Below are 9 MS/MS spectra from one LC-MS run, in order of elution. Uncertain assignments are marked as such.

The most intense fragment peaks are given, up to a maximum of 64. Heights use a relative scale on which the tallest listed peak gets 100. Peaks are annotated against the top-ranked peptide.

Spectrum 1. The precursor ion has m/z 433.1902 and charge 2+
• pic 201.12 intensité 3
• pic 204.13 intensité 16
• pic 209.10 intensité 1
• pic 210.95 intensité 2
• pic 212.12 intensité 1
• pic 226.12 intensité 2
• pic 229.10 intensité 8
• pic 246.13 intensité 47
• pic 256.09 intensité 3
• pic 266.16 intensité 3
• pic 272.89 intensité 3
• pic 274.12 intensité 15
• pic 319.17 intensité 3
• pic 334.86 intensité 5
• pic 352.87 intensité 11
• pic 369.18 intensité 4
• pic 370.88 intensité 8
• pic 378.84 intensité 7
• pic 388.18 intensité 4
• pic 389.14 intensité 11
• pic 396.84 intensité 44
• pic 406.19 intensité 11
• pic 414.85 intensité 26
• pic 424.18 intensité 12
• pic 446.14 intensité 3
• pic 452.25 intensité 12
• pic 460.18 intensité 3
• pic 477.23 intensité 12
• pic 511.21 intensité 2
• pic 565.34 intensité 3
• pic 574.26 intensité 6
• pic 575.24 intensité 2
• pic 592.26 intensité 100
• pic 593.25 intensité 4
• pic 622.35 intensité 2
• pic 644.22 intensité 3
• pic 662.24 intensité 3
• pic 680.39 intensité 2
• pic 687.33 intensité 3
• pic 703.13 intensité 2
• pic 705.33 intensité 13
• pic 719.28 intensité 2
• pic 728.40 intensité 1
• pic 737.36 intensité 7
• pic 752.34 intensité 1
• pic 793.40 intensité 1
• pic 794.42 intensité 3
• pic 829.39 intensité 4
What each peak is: [(204.13, "y(2)"), (406.19, "y(4)"), (477.23, "y(5)"), (592.26, "y(6)"), (705.33, "y(7)"), (274.12, "b(2)"), (389.14, "b(3)"), (460.18, "b(4)"), (662.24, "b(6)"), (388.18, "y(4)-H2O"), (574.26, "y(6)-H2O"), (687.33, "y(7)-H2O"), (246.13, "a(2)"), (424.18, "parent-H2O²⁺")]
Proposed peptide: C(cam)LDASDGK, high
Calculated monoisotopic mass: 864.3647 Da

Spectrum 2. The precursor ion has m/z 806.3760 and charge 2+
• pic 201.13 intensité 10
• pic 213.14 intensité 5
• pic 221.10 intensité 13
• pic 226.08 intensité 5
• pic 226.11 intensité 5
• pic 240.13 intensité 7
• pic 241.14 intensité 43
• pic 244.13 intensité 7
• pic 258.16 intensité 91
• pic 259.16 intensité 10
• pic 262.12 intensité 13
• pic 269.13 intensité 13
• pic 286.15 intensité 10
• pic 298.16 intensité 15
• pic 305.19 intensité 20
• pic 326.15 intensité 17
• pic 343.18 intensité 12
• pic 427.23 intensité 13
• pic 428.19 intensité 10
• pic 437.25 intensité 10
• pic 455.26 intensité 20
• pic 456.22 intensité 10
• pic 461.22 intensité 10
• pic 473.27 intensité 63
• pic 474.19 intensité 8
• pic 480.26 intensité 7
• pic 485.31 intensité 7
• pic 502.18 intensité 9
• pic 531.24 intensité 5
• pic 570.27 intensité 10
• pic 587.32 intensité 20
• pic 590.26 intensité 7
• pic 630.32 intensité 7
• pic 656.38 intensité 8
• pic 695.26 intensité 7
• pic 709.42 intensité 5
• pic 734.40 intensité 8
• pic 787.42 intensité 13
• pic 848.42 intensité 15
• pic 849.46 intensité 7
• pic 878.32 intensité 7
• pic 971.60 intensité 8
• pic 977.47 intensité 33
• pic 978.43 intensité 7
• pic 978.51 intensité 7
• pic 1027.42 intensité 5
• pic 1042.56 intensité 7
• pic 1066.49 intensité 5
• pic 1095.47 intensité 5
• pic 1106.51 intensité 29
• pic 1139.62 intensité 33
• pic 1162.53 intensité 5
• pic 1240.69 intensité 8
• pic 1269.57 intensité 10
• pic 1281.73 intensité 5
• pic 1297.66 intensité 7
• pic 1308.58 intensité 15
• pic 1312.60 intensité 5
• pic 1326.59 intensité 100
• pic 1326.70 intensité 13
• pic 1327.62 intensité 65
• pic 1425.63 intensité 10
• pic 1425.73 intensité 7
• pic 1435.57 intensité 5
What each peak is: [(305.19, "y(3)"), (473.27, "y(5)"), (587.32, "y(6)"), (734.40, "y(7)"), (848.42, "y(8)"), (977.47, "y(9)"), (1106.51, "y(10)"), (1269.57, "y(11)"), (1326.59, "y(12)"), (343.18, "b(3)"), (455.26, "y(5)-H2O"), (1308.58, "y(12)-H2O"), (258.16, "a(2)"), (262.12, "int. NF")]
Proposed peptide: WVGYEENFNPATGK, high
Calculated monoisotopic mass: 1610.7365 Da

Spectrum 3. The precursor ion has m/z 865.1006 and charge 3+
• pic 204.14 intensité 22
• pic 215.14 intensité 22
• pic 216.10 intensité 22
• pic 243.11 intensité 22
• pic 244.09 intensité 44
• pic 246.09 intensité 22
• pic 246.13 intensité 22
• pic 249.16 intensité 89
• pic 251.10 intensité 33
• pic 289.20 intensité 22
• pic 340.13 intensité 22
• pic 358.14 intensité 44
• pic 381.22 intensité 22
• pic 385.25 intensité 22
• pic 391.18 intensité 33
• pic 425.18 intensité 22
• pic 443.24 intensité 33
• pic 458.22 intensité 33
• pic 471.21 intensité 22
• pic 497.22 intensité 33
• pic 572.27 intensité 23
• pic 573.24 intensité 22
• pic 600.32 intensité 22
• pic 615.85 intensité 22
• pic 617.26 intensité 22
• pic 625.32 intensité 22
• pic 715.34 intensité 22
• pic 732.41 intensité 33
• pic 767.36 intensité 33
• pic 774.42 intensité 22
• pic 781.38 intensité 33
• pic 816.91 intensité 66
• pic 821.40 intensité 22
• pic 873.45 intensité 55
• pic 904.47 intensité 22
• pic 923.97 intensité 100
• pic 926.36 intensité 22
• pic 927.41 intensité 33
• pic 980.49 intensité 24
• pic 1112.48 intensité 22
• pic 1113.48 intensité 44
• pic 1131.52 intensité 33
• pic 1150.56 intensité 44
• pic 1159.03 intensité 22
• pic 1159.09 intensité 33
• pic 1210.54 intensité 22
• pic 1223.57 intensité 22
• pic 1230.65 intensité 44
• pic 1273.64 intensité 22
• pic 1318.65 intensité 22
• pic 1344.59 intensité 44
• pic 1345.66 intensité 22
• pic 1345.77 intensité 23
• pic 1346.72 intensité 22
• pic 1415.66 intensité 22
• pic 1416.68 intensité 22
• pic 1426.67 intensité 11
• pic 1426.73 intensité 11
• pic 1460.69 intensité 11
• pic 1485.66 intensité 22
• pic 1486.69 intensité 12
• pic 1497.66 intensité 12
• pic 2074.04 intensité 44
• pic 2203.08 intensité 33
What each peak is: [(904.47, "y(8)"), (1230.65, "y(11)"), (781.38, "y(14)²⁺"), (816.91, "y(15)²⁺"), (873.45, "y(16)²⁺"), (923.97, "y(17)²⁺"), (2074.04, "y(19)"), (2203.08, "y(20)"), (1159.09, "y(21)²⁺"), (1150.56, "y(21)-NH3²⁺"), (617.26, "b(5)-NH3"), (249.16, "a(2)")]
Proposed peptide: YINENLTIATDDLGREC(cam)LVNAAK, fairly high
Calculated monoisotopic mass: 2592.2854 Da

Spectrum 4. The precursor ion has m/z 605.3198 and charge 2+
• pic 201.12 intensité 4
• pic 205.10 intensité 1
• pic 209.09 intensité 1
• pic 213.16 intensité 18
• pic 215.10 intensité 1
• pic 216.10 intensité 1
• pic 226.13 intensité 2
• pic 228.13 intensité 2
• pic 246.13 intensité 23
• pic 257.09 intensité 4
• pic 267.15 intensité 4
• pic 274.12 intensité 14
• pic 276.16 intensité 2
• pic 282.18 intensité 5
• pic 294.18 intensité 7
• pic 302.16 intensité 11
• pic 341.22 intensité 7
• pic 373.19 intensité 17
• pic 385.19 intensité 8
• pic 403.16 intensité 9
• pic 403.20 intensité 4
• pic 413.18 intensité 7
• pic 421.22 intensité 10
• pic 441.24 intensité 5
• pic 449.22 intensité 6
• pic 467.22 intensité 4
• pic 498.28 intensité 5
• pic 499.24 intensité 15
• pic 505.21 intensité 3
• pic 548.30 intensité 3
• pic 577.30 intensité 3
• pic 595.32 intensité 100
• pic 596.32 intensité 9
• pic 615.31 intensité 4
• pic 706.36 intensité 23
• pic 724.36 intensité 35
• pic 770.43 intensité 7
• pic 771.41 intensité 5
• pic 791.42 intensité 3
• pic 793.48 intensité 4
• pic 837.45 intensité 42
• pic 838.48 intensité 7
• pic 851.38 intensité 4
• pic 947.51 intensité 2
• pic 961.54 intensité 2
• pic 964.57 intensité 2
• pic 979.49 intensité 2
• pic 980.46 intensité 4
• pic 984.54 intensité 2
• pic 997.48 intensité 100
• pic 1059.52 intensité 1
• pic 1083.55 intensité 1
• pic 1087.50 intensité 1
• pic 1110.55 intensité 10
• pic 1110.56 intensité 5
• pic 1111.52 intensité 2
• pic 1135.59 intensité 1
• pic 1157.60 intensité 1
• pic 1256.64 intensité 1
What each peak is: [(294.18, "y(2)"), (441.24, "y(3)"), (498.28, "y(4)"), (595.32, "y(5)"), (724.36, "y(6)"), (837.45, "y(7)"), (997.48, "y(8)"), (499.24, "y(8)²⁺"), (1110.56, "y(9)"), (213.16, "b(2)"), (373.19, "b(3)"), (615.31, "b(5)"), (706.36, "y(6)-H2O"), (979.49, "y(8)-H2O"), (980.46, "y(8)-NH3"), (596.32, "parent-H2O²⁺"), (205.10, "int. GF"), (246.13, "int. LC(cam)-CO"), (274.12, "int. LC(cam)"), (449.22, "int. PGFF")]
Proposed peptide: VLC(cam)IEPGFFK, medium or VLC(cam)LEPGFFK, very low
The sequence fits with Ile and with Leu.

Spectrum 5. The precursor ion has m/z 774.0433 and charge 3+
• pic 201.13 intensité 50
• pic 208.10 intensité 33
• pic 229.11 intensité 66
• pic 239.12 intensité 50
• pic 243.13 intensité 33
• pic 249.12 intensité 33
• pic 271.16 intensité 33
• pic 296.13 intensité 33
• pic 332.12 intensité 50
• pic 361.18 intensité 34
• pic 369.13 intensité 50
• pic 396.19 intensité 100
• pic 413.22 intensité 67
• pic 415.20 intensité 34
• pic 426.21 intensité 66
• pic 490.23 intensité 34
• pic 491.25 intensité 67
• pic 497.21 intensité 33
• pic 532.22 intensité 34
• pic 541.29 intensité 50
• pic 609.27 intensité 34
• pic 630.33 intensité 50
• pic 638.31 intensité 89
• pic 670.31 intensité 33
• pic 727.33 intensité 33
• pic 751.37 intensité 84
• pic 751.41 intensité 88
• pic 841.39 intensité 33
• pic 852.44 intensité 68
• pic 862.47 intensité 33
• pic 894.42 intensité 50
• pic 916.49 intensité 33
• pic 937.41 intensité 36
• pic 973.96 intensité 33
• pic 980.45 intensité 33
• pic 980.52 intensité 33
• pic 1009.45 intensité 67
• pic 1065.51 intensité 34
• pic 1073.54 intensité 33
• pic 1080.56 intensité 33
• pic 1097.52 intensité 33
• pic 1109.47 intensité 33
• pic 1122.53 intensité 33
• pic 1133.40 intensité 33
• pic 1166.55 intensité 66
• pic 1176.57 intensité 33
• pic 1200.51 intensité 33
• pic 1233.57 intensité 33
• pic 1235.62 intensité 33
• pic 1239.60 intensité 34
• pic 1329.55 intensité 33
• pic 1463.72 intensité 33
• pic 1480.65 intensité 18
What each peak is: [(491.25, "y(5)"), (638.31, "y(6)"), (751.41, "y(7)"), (852.44, "y(8)"), (980.52, "y(9)"), (1166.55, "y(11)"), (413.22, "b(4)"), (670.31, "b(6)"), (727.33, "b(7)"), (841.39, "b(8)"), (239.12, "b(2)-H2O"), (296.13, "b(3)-H2O"), (396.19, "b(4)-NH3"), (1065.51, "b(10)-H2O")]
Proposed peptide: QQGVQEGNIEADAQTLFSAGEK, fairly high
Calculated monoisotopic mass: 2319.0979 Da

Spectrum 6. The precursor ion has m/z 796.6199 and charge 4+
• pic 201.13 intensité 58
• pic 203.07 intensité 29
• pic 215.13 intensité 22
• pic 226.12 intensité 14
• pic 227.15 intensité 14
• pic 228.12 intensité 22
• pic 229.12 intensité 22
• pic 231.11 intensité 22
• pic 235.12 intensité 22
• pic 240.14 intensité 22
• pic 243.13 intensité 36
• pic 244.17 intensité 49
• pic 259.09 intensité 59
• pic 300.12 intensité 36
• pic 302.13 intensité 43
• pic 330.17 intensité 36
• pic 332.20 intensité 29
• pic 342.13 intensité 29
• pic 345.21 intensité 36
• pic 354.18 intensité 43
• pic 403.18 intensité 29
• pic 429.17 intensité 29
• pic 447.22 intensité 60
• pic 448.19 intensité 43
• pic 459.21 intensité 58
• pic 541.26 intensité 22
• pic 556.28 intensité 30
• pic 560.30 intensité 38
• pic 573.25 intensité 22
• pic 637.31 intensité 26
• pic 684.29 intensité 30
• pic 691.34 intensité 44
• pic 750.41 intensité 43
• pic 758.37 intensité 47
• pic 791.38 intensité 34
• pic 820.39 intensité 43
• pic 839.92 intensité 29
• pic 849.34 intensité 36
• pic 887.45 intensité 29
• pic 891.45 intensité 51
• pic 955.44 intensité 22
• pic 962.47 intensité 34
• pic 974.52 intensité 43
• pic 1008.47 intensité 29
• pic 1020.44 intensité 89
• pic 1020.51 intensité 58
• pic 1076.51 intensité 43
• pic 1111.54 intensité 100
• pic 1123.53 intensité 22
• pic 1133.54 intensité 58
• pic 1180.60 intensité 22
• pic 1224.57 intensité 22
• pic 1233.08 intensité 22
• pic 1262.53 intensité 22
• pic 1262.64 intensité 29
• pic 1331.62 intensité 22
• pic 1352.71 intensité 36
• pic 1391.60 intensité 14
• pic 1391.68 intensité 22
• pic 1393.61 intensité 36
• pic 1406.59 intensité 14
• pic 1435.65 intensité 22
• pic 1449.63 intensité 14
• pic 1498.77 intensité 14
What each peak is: [(345.21, "y(3)"), (637.31, "y(5)"), (750.41, "y(6)"), (887.45, "y(7)"), (1111.54, "y(9)"), (556.28, "y(9)²⁺"), (1352.71, "y(11)"), (758.37, "y(12)²⁺"), (839.92, "y(13)²⁺"), (302.13, "b(3)"), (403.18, "b(4)"), (849.34, "b(8)"), (573.25, "b(6)-H2O")]
Proposed peptide: SDVTSTEELANGDWYYQIHSHLEYTPK, fairly high
Calculated monoisotopic mass: 3182.4469 Da

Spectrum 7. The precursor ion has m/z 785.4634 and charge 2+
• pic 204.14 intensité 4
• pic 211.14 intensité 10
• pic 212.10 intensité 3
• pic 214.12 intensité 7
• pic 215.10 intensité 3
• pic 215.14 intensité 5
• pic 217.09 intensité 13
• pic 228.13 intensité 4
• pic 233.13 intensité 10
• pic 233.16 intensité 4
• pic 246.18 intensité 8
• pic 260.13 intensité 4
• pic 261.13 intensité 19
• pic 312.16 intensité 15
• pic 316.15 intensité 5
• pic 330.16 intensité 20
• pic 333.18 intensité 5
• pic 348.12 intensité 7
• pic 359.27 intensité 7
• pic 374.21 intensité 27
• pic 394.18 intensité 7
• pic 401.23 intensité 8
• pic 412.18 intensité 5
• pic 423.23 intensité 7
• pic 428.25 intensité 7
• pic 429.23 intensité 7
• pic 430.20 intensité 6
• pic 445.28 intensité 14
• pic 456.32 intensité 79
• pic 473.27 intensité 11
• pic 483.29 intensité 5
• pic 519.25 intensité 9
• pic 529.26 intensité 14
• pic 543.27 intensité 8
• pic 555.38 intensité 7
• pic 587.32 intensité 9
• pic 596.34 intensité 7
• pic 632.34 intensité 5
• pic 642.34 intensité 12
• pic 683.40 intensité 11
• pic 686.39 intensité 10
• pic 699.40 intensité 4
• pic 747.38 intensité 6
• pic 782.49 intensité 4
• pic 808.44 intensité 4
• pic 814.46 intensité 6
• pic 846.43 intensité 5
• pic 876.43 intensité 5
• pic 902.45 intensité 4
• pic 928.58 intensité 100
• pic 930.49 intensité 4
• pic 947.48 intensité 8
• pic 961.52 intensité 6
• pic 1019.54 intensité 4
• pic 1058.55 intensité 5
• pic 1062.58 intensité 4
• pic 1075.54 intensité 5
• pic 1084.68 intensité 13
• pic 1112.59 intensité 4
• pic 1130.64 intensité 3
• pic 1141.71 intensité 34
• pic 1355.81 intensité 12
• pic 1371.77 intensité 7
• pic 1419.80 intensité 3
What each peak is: [(246.18, "y(2)"), (359.27, "y(3)"), (456.32, "y(4)"), (555.38, "y(5)"), (928.58, "y(8)"), (1084.68, "y(10)"), (1141.71, "y(11)"), (1355.81, "y(13)"), (215.14, "b(2)"), (330.16, "b(3)"), (429.23, "b(4)"), (543.27, "b(6)"), (642.34, "b(7)"), (902.45, "b(9)"), (312.16, "b(3)-H2O"), (211.14, "int. PL"), (214.12, "int. VGG"), (316.15, "int. TDV"), (374.21, "int. PYL"), (473.27, "int. VPYL")]
Proposed peptide: ITDVGGVPYLVPLVK, high
Calculated monoisotopic mass: 1568.9178 Da
Apparently also in the isolation window: TDMFQTVDLWEGK, charge 2, m/z 785.37; its peaks: y(3) 333.18, b(3) 348.12, y(7) 846.43, y(8) 947.48, y(9) 1075.54

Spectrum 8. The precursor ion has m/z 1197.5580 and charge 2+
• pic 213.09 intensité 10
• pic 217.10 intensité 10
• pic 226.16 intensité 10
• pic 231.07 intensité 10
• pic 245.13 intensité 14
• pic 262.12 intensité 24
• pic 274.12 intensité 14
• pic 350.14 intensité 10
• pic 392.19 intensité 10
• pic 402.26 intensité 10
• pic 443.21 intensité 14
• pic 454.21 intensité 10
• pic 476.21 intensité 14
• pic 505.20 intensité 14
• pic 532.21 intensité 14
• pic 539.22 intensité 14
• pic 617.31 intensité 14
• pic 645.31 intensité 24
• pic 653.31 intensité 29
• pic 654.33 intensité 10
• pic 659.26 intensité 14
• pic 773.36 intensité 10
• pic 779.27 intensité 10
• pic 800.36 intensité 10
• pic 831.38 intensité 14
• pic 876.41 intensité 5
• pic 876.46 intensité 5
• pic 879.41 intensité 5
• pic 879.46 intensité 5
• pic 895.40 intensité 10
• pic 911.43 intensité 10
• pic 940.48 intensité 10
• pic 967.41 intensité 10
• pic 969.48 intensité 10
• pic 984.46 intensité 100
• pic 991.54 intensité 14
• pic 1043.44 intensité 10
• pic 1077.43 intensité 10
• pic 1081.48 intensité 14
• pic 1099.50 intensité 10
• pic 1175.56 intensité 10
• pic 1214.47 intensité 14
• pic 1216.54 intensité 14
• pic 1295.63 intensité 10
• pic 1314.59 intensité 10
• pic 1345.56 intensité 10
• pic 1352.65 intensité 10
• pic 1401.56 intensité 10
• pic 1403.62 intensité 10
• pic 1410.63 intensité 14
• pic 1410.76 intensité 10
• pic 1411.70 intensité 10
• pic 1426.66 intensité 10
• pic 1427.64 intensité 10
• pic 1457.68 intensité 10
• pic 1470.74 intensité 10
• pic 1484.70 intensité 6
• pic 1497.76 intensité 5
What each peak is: [(653.31, "y(5)"), (984.46, "y(8)"), (1099.50, "y(9)"), (1426.66, "y(12)"), (262.12, "b(2)"), (645.31, "b(5)"), (1295.63, "b(10)"), (1410.63, "b(11)"), (245.13, "y(2)-NH3"), (539.22, "y(4)-NH3"), (1081.48, "y(9)-H2O"), (773.36, "y(13)-H2O²⁺"), (911.43, "b(15)-NH3²⁺")]
Proposed peptide: FNVFHWHIVDDPSFPYMSR, fairly high
Calculated monoisotopic mass: 2393.1052 Da

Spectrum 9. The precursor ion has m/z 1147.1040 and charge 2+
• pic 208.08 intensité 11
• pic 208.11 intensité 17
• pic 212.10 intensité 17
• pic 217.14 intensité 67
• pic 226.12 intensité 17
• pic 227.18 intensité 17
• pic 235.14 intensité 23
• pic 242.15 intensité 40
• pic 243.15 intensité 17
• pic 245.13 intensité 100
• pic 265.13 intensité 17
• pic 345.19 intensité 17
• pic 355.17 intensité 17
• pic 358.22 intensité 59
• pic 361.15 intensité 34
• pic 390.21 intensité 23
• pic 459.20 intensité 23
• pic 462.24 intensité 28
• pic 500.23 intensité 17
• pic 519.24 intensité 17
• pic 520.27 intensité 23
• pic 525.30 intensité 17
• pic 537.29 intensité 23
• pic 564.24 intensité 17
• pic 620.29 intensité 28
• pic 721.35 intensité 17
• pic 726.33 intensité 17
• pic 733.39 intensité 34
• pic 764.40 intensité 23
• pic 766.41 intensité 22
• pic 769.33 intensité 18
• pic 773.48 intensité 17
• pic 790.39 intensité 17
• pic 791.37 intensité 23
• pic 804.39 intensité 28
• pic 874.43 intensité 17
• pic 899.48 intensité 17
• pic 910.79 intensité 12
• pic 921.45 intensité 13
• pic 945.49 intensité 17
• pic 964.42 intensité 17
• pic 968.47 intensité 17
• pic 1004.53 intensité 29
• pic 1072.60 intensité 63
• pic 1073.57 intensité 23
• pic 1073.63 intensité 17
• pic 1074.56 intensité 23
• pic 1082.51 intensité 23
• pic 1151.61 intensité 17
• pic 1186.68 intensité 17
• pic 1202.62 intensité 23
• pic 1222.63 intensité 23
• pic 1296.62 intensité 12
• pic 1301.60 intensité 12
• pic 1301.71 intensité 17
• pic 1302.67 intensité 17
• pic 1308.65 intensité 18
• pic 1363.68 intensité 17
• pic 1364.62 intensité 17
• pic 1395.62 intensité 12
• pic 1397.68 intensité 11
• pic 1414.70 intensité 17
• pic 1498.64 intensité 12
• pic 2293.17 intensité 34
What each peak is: [(519.24, "y(5)"), (620.29, "y(6)"), (733.39, "y(7)"), (1004.53, "y(10)"), (1151.61, "y(11)"), (1222.63, "y(12)"), (245.13, "b(2)"), (358.22, "b(3)"), (1072.60, "y(20)-H2O²⁺"), (217.14, "a(2)")]
Proposed peptide: MIIIIDDKEAFLSALTEAGDK, fairly high
Calculated monoisotopic mass: 2292.1923 Da

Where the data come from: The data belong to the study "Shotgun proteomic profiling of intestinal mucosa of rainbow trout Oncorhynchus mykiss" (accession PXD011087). The sample under study is from Oncorhynchus mykiss. Enzymatic digestion was performed using trypsin. These spectra were measured on TripleTOF 5600.